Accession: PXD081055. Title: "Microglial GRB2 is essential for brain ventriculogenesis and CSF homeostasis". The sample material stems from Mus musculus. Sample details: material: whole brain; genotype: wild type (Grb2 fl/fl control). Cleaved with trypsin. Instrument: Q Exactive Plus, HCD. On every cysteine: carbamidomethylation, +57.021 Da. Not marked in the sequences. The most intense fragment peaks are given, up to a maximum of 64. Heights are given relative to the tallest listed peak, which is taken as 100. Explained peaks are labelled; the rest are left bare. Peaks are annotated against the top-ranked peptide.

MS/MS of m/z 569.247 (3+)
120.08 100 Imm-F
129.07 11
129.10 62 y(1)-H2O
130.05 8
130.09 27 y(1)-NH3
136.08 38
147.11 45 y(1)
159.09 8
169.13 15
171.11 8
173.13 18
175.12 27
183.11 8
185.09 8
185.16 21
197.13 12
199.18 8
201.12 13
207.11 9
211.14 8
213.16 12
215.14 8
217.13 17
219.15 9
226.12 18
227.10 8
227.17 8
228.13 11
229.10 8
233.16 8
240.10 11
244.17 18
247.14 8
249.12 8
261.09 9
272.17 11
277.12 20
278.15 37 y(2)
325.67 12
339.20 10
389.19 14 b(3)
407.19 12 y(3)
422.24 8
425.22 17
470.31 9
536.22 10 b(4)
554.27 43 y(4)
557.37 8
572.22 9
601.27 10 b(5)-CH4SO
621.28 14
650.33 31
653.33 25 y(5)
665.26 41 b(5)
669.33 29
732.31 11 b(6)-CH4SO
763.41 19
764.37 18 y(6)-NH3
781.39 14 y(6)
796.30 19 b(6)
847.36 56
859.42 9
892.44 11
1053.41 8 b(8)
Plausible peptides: {"KMEM(+15.99)EMEQVFEMK": "moderate", "KM(+15.99)EMEMEQVFEMK": "very weak"}
Too few site-determining ions to place the modification firmly.
Source protein: Septin-7 (Septin7, O55131) | Location: 351-363 | Organism: Mus musculus